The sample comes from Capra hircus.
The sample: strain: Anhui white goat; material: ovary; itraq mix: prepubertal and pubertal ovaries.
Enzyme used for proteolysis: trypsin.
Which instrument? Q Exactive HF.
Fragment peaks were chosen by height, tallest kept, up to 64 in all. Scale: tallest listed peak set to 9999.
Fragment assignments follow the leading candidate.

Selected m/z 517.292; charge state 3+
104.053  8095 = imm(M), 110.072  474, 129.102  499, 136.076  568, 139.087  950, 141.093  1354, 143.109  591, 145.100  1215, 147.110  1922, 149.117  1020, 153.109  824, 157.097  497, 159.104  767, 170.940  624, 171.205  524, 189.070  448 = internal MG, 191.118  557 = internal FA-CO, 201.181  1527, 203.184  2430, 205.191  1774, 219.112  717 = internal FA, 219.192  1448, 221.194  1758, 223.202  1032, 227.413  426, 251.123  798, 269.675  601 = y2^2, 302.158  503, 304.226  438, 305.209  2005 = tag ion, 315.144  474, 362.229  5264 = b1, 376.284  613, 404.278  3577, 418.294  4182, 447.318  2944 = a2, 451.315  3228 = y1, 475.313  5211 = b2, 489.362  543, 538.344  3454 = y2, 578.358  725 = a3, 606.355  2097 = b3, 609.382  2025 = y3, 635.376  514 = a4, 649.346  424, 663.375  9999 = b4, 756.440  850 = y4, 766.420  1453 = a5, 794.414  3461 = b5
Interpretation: [+304.2054]-GIMGMFASK[+304.2054] 99%
Modified residues: an iTRAQ 8-plex tag on the N-terminus and an iTRAQ 8-plex tag on K9; Share of listed intensity explained: 61%; Backbone bonds with an ion: 8 of 8; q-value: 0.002; Precursor neutral mass: 1548.854 Da; Stretches of unproven order: none